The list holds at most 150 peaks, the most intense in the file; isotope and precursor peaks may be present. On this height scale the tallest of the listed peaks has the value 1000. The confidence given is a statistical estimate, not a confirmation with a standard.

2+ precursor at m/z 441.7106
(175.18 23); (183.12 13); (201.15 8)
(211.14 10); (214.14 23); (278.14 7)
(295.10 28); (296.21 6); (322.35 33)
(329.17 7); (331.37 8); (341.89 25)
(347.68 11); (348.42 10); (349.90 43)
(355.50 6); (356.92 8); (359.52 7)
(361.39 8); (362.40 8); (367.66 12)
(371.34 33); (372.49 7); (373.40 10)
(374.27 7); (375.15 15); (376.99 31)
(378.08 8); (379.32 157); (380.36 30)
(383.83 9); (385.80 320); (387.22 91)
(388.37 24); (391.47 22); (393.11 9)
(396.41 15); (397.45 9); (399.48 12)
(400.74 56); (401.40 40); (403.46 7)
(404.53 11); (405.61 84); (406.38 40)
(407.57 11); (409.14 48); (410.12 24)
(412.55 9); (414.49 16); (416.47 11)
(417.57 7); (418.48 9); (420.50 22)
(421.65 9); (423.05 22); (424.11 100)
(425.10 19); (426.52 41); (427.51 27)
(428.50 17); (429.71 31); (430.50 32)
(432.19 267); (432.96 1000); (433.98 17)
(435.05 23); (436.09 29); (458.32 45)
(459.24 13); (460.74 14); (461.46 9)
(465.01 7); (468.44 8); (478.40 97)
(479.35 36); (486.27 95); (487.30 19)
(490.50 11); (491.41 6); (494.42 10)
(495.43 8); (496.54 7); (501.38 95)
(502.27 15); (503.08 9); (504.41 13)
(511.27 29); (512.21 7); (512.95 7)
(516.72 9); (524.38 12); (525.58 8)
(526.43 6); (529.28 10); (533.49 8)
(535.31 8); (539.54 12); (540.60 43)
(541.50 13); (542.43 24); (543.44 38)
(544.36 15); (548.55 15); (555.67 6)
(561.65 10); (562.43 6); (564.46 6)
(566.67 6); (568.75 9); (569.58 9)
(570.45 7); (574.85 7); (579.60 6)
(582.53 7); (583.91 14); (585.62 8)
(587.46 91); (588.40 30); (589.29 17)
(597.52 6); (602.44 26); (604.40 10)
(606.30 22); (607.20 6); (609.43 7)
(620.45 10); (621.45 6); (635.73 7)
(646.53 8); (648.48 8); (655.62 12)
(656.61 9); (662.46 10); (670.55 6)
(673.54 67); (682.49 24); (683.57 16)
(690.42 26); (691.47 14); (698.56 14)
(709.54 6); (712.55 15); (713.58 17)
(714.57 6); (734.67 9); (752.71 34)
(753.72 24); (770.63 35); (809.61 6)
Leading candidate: EAGM(ox)VGFR - 0.99
Modified residues: oxidation on M4
Theoretical neutral mass: 881.4065 Da
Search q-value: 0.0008
Neutral mass: 881.407 Da
Residues whose order the peaks leave open: E1-A2, G3-M4
Ions assigned: y1 = 175.18, y2 = 322.35, y3 = 379.32, y3 M+1 = 380.36, b4-18 = 387.22, b4-18 M+1 = 388.37, precursor-18^2+ = 432.96, y4 = 478.40, y4 M+1 = 479.35, b5-18 = 486.27, b5-18 M+1 = 487.30, b6-18 = 543.44, b6-18 M+1 = 544.36, y6 = 682.49, b7-18 = 690.42, b7-18 M+1 = 691.47

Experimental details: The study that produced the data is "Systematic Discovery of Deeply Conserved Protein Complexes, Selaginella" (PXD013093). Origin (species): Selaginella moellendorffii. Conditions of this sample: run type: fraction series; material: green tissue; extract: native protein extract, size exclusion chromatography; fraction: SEC fraction 23. Digestion protease: trypsin. MS/MS acquired on Orbitrap Fusion Lumos. Fragment m/z values are accurate only to about 0.5.